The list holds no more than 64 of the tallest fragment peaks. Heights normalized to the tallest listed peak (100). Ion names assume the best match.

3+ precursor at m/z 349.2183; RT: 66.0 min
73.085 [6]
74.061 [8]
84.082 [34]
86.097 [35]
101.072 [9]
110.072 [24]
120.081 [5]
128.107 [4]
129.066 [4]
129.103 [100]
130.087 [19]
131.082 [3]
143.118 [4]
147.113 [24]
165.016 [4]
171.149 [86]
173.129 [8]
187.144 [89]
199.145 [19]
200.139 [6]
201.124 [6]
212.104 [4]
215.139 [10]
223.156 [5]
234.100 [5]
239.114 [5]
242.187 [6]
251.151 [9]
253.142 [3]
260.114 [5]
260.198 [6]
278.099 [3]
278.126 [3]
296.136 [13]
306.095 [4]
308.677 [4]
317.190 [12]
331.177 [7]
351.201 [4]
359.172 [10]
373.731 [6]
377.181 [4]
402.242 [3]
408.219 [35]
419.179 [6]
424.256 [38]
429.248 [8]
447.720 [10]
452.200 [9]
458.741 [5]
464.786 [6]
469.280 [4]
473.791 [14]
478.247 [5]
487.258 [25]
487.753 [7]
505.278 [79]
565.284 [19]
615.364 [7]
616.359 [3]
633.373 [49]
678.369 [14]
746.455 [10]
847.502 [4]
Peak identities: 147.113 = y1+; 74.061 = y1++; 351.201 = y3+; 505.278 = y5+; 253.142 = y5++; 633.373 = y6+; 317.190 = y6++; 746.455 = y7+; 373.731 = y7++; 847.502 = y8+; 424.256 = y8++; 473.791 = y9++; 199.145 = b2+; 129.103 = y1-H2O+; 130.087 = y1-NH3+; 308.677 = y6-NH3++; 464.786 = y9-H2O++; 171.149 = a2+; 173.129 = internal VT-CO; 187.144 = internal TI-CO; 201.124 = internal VT; 212.104 = internal PGG; 215.139 = internal TI; 242.187 = internal IK; 359.172 = internal PGGF; 84.082 = immonium K-NH3; 86.097 = immonium L/I; 120.081 = immonium F
Candidate: VVTIKPGGFK - 99%
Mass error: -0.1 ppm | Share of listed intensity explained: 70% | Backbone bonds with an ion: 7 of 9 | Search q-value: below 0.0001 | Taxon: Mus musculus | Order taken from the database: P6-G7, G8-F9

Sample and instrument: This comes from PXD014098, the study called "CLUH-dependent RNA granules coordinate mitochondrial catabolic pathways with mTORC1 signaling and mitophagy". The biological material was derived from Mus musculus. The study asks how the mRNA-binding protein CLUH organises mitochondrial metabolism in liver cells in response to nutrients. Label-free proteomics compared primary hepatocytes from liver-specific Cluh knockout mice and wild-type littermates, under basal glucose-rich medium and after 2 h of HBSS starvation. Experimental condition: material: primary hepatocytes; genotype: liver-specific Cluh knockout. Protease: trypsin. Spectra from Q Exactive, fragmentation method HCD.